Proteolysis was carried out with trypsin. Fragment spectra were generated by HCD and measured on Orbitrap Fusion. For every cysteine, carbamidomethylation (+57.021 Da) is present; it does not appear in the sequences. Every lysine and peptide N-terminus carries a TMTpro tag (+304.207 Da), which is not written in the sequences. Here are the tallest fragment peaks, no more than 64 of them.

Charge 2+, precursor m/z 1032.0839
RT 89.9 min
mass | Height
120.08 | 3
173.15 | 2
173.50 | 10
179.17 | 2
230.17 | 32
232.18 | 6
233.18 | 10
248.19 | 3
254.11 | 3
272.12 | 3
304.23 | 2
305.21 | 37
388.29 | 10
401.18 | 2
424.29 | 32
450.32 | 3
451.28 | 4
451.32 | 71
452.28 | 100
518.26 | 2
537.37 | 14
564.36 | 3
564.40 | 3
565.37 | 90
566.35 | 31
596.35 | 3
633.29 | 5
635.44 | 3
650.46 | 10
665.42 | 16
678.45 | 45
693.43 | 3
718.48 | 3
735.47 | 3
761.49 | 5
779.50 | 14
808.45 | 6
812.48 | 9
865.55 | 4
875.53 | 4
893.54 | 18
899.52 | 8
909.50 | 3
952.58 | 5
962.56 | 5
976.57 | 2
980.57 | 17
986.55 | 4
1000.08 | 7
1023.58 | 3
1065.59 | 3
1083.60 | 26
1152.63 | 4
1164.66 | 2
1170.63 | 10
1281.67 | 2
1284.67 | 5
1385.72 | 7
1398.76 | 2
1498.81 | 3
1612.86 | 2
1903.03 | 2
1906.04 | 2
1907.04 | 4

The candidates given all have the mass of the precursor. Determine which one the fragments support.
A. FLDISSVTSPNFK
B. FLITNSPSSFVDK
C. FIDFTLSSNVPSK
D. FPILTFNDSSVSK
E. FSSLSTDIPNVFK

Which one? B, FLITNSPSSFVDK.

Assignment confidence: almost certain, 99%
What each peak is:
* 120.08 = imm. F
* 254.11 = int SPS-H2O
* 272.12 = int SPS
* 305.21 = whole tag
* 424.29 = a1
* 451.32 = y1
* 452.28 = b1
* 518.26 = int PSSFV
* 537.37 = a2
* 565.37 = b2
* 566.35 = y2
* 633.29 = int PSSFVD
* 650.46 = a3
* 665.42 = y3
* 678.45 = b3
* 761.49 = b4-H2O
* 779.50 = b4
* 812.48 = y4
* 865.55 = a5
* 875.53 = b5-H2O
* 893.54 = b5
* 899.52 = y5
* 952.58 = a6
* 962.56 = b6-H2O
* 980.57 = b6
* 986.55 = y6
* 1023.58 = p-NH3++
* 1065.59 = y7-H2O
* 1083.60 = y7
* 1152.63 = y8-H2O
* 1164.66 = b8
* 1170.63 = y8
* 1284.67 = y9
* 1385.72 = y10
* 1398.76 = b10
* 1498.81 = y11
* 1612.86 = b12